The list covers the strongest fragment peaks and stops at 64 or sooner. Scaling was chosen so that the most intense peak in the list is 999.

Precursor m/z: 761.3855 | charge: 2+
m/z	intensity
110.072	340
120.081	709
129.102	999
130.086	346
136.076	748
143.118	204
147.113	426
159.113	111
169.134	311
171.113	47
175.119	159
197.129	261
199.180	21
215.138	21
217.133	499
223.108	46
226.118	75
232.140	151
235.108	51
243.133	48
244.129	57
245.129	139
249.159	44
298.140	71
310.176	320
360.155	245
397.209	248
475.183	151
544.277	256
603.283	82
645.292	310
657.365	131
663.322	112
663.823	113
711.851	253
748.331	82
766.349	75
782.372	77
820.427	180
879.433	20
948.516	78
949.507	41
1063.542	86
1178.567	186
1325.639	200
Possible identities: {"VPFDDKYLFSYK": "99%"}
Mods: none
Molecular formula: C75H104N14O20
Monoisotopic mass: 1520.7551 Da
Error: +0.9 ppm
Explained intensity: 78%
Bonds covered: 11 of 11
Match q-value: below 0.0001
Residues whose order the peaks leave open: none
Peak identities:
147.113: y1
310.176: y2
397.209: y3
544.277: y4
657.365: y5
820.427: y6
948.516: y7
1063.542: y8
1178.567: y9
1325.639: y10
663.322: y10 2+
711.851: y11 2+
197.129: b2
129.102: y1-H2O
130.086: y1-NH3
169.134: a2
217.133: internal-PF-CO
235.108: internal-FS
244.129: internal-DK
245.129: internal-PF
360.155: internal-PFD
475.183: internal-PFDD
120.081: F immonium
136.076: Y immonium
663.823: y10 2+ isotope

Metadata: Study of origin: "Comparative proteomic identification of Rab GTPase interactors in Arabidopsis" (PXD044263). Sample source (organism): Arabidopsis thaliana. Recorded for this sample: strain: Col-0; material: roots; treatment: naphthyl acetic acid; dose: 5 µM; time: 3 days after treatment (17 days growth); medium: 0.3x Murashige and Skoog, 1% sucrose, liquid; extract: anti-GFP co-immunoprecipitation of crosslinked microsomes. The proteins underwent trypsin digestion. For these measurements the instrument was Q Exactive.